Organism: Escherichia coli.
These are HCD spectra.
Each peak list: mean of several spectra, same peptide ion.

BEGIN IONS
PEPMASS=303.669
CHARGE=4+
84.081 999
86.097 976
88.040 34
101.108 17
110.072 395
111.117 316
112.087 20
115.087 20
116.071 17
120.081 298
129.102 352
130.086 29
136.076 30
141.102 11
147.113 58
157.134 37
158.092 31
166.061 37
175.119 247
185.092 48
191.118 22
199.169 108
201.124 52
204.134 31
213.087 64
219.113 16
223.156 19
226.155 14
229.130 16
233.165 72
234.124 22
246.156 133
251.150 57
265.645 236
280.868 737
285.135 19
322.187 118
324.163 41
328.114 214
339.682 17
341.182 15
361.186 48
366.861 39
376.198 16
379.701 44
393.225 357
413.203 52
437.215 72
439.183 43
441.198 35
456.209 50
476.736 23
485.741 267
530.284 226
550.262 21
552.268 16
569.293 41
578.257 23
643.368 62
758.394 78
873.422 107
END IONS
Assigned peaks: 175.119 is y1 +R, 246.156 is y2 +A, 393.225 is y3 +F, 530.284 is y4 +H, 265.645 is y4 2+, 643.368 is y5 +I, 322.187 is y5 2+, 758.394 is y6 +D, 379.701 is y6 2+, 873.422 is y7 +D, 437.215 is y7 2+, 219.113 is y7 4+, 485.741 is y8 2+ +P, 324.163 is y8 3+, 366.861 is y9 3+ +K, 569.293 is b5, 158.092 is y1-NH3, 229.130 is y2-NH3, 376.198 is y3-NH3, 476.736 is y8-H2O 2+, 552.268 is b5-NH3, 185.092 is internal-PD-CO, 213.087 is internal-PD, 223.156 is internal-IH-CO, 226.155 is internal-KP, 251.150 is internal-IH, 285.135 is internal-HF, 328.114 is internal-PDD, 341.182 is internal-KPD, 441.198 is internal-PDDI, 456.209 is internal-KPDD, 578.257 is internal-PDDIH, 84.081 is imm(K-NH3), 86.097 is imm(L/I), 88.040 is imm(D), 101.108 is imm(K), 110.072 is imm(H), 112.087 is imm(R-NH3), 120.081 is imm(F)
Sequence: IKPDDIHFAR, 99%
Elemental formula: C55H86N16O15 | Calculated mass: 1210.6459 Da | Share of listed intensity explained: 72% | Bonds covered: 9 of 9 | Residues the ladder does not order: none